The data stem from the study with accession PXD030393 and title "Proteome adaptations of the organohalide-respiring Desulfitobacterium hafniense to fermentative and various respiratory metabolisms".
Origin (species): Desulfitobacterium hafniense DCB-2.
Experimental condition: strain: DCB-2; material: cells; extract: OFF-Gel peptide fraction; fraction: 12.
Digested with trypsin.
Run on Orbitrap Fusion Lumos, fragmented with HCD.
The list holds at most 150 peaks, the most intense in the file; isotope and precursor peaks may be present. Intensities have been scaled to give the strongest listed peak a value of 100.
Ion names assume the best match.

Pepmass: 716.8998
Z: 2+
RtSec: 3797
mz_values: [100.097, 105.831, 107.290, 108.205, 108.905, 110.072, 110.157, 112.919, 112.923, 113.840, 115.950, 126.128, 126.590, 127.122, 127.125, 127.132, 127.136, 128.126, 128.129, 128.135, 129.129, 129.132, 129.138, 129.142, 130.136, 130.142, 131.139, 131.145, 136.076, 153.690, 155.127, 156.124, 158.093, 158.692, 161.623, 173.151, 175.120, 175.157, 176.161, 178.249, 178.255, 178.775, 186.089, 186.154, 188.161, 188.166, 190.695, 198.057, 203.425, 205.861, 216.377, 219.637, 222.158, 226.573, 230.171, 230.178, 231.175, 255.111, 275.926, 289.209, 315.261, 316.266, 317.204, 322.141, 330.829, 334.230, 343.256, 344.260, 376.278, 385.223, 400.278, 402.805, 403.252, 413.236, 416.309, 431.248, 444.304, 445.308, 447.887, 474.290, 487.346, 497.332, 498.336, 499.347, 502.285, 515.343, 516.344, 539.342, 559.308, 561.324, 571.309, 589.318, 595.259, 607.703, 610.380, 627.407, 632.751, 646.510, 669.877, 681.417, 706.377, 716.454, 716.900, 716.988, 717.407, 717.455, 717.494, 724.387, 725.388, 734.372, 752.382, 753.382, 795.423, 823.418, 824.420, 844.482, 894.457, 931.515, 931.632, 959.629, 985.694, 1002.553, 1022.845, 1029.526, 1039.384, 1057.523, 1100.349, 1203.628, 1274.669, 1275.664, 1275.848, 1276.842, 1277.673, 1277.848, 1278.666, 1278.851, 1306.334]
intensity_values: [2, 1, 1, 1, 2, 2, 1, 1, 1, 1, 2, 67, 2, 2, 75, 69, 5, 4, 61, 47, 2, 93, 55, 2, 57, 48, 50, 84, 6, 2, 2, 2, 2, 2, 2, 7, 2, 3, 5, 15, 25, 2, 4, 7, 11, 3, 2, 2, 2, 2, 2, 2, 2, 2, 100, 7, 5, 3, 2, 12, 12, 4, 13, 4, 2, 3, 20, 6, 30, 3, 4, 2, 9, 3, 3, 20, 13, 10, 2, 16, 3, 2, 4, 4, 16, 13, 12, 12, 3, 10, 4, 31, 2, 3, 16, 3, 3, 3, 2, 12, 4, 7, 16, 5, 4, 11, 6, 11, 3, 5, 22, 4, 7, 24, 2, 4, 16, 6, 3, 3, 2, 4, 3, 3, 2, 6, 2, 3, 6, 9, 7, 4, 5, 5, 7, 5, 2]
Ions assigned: 376.278 [y(1) +K[+229.1629]], 539.342 [y(2) +Y], 610.380 [y(3) +A], 681.417 [y(4) +A], 844.482 [y(5) +Y], 931.515 [y(6) +S], 1002.553 [y(7) +A], 317.204 [b(1) +[+229.1629]-S], 431.248 [b(2) +N], 502.285 [b(3) +A], 589.318 [b(4) +S], 752.382 [b(5) +Y], 823.418 [b(6) +A], 894.457 [b(7) +A], 1057.523 [b(8) +Y], 413.236 [b(2)-18], 571.309 [b(4)-18], 734.372 [b(5)-18], 289.209 [a(1)], 403.252 [a(2)], 474.290 [a(3)], 561.324 [a(4)], 724.387 [a(5)], 795.423 [a(6)], 1029.526 [a(8)], 716.900 [precursor^2+], 322.141 [int(ASY)], 136.076 [imm Y], 230.171 [cleaved tag], 126.128 [tag reporter], 127.122 [tag reporter], 127.125 [tag reporter], 127.132 [tag reporter], 127.136 [tag reporter], 128.126 [tag reporter], 128.129 [tag reporter], 128.135 [tag reporter], 129.129 [tag reporter], 129.132 [tag reporter], 129.138 [tag reporter], 129.142 [tag reporter], 130.136 [tag reporter], 130.142 [tag reporter], 131.139 [tag reporter], 131.145 [tag reporter], 231.175 [cleaved tag 13C], 717.407 [precursor^2+ 13C], 725.388 [a(5) 13C], 753.382 [b(5) 13C], 824.420 [b(6) 13C]
Best candidate: [+229.1629]-SNASYAAYK[+229.1629]
Match confidence: firm, 99%
Mods: a TMT 6/10/11-plex tag on the N-terminus and a TMT 6/10/11-plex tag on K9
Calculated mass: 1431.7764 Da
Precursor mass error: +6.0 ppm
Bonds covered: 8 of 8
Taxon: Desulfitobacterium hafniense
Measured neutral mass: 1431.785 Da